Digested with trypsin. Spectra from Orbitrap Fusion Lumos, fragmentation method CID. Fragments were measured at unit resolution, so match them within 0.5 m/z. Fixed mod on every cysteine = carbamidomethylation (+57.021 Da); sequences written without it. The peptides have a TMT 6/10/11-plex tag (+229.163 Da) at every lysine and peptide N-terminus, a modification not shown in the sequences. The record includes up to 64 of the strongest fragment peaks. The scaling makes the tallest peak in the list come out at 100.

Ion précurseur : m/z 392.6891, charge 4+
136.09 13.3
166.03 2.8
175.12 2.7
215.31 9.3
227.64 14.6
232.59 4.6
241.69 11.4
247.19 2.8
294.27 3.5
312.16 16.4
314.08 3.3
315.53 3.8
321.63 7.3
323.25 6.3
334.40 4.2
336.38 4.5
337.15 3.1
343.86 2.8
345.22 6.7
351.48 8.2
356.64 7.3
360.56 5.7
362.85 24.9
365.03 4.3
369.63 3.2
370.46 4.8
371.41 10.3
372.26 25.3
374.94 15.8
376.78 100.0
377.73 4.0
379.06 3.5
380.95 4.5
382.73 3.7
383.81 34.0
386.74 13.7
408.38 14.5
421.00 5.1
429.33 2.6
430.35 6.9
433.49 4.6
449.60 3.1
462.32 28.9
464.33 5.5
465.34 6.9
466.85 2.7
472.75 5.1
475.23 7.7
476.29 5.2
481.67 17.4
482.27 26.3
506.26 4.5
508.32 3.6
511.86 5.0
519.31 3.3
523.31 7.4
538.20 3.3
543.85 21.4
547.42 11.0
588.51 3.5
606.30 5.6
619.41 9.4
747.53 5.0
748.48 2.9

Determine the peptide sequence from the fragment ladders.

Given a precursor m/z of 392.6891 and a charge of 4+, the neutral mass equals 1566.727 Da.

y series read C-terminus first; origin at water plus a proton (19.018):
y1 175.12: +156.10 = R
y2 312.16: +137.04 = H
y3 475.23: +163.07 = Y
y4 606.30: +131.07 = M
End of the y ladder to MH+: 961.43 = a gap (residues unknown)

Series: b; read from: N-terminus; start: a proton (1.007):
b1 345.22: +344.21 = D with the terminal +229.16
b2 482.27: +137.05 = H

From b 482.27, y 606.30 and the neutral mass: 480.17 = a gap (residues unknown)

Sequence with mass gaps: DH[480.17]MYHR.

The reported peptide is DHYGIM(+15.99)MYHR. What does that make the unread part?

480.17 Da is YGIM(+15.99), whose residues add up to 480.204.
Peptide mass: 1566.727 Da (calculated).

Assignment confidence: 0.98
Assigned peaks:
y(1) +R: 175.12
y(2) +H: 312.16
y(3) +Y: 475.23
y(4) +M: 606.30
y(5)++ +M(+15.99): 376.78
y(7)++ +GI: 462.32
y(8)++ +Y: 543.85
y(8)+++: 362.85
b(1) +D: 345.22
b(2) +H: 482.27
b(2)++: 241.69
b(5)++ +YGI: 408.38
b(6)++ +M(+15.99): 481.67
b(7)++ +M: 547.42
Imm-Y: 136.09